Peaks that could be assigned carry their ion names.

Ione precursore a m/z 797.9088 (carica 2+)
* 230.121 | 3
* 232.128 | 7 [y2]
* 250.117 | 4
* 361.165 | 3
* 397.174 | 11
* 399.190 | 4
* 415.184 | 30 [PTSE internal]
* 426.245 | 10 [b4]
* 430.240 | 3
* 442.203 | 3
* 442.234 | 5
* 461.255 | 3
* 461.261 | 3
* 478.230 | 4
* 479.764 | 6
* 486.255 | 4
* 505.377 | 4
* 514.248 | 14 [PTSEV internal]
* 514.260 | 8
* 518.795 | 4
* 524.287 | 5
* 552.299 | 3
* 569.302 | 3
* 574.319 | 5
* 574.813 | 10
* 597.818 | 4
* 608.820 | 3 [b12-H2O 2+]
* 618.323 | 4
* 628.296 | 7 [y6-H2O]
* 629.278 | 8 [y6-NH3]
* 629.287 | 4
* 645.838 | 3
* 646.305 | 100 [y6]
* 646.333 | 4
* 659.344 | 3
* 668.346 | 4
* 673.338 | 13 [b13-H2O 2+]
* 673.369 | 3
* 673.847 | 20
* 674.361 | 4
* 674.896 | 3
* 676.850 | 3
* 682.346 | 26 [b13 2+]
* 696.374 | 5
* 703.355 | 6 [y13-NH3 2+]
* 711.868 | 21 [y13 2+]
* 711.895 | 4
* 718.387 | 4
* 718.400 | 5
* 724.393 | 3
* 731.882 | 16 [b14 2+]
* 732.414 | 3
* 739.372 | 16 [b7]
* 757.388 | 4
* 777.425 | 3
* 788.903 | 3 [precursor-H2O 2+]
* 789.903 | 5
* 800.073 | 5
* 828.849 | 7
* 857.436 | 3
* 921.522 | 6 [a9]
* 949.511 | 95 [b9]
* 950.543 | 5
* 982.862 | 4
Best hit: ATPRPTDPIPTSEVN
Est. probability: 99%
Modified residues: none; Calculated monoisotopic mass: 1593.7999 Da; Share of listed intensity explained: 64%; Bond coverage: 6 of 14; Species: Mus musculus; Measured neutral mass: 1593.803 Da; Stretches of unproven order: A1-T2, P3-R4, P5-D7, P8-I9, P10-E13

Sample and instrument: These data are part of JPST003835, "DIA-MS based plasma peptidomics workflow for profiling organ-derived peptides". The sample originates from Mus musculus. Sample details: material: muscle; extract: endogenous peptide extract. Proteolytic digestion was not part of the sample preparation. Measured on timsTOF HT.